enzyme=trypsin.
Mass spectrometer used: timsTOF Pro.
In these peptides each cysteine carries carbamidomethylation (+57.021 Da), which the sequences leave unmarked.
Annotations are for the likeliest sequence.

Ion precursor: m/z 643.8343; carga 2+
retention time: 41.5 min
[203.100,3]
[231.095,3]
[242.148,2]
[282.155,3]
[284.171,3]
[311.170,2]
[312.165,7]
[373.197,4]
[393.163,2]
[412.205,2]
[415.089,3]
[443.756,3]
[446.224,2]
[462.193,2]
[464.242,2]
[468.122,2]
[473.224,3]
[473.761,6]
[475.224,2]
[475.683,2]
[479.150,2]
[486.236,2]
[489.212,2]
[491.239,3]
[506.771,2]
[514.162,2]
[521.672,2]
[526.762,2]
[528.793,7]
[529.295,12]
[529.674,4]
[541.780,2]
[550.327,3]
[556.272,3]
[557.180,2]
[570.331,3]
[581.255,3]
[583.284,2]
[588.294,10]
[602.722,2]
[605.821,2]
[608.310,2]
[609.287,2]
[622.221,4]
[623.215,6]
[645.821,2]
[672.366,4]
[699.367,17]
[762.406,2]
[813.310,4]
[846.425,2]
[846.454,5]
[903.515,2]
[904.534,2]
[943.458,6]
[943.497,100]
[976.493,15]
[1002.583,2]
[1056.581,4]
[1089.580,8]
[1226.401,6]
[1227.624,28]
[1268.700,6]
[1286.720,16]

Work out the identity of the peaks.
570.33 = y(5) | 699.37 = y(6) | 846.45 = y(7) | 943.50 = y(8) | 1056.58 = y(9) | 528.79 = y(9) 2+ | 231.10 = b(2) | 588.29 = b(5) | 203.10 = a(2)

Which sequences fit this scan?
1) TEIPFENLAPR (highly likely, 95%)

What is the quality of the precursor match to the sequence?
From the calculated m/z, 643.8406, an error of -9.8 ppm follows.

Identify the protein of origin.
TolR protein (tolR, A0A0H3CEM6), residues 91 to 101.

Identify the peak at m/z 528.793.
The identity of the m/z 528.793 peak is y(9) 2+: the last 9 residues (IPFENLAPR), charge 2+.

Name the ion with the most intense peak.
At m/z 943.497: y(8), corresponding to the last 8 residues (PFENLAPR), charge 1+.